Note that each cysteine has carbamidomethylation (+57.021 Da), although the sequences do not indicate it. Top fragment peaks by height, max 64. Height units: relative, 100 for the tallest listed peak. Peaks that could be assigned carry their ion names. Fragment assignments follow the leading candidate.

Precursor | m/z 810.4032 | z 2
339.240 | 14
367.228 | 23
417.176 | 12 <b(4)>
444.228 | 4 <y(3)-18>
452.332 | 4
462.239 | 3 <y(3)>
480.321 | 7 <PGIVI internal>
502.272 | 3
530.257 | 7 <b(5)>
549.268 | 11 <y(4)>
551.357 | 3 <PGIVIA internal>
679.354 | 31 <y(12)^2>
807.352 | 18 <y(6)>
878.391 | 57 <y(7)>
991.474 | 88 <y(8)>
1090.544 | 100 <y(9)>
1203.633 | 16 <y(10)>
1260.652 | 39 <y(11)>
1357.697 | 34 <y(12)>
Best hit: DFPGIVIAEESEWK
Reliability: 99%
Modified residues: none; Elemental formula: C75H110N16O24; Theoretical neutral mass: 1618.7879 Da; Error: +2.4 ppm; Share of listed intensity explained: 91%; Bond coverage: 9 of 13; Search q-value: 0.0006; Measured neutral mass: 1618.792 Da; Order taken from the database: D1-F2, E12-K14

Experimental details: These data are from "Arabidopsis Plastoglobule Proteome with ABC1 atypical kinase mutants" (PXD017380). Species: Arabidopsis thaliana. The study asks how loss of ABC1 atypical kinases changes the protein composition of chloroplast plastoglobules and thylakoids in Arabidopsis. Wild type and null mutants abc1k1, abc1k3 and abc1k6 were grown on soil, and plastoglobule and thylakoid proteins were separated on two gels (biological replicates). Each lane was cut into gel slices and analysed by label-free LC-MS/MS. Experimental condition: strain: Col-0; time: 2.5 weeks growth; medium: soil, 16 hour photoperiod. The proteins were cleaved with trypsin. The instrument used was Q Exactive.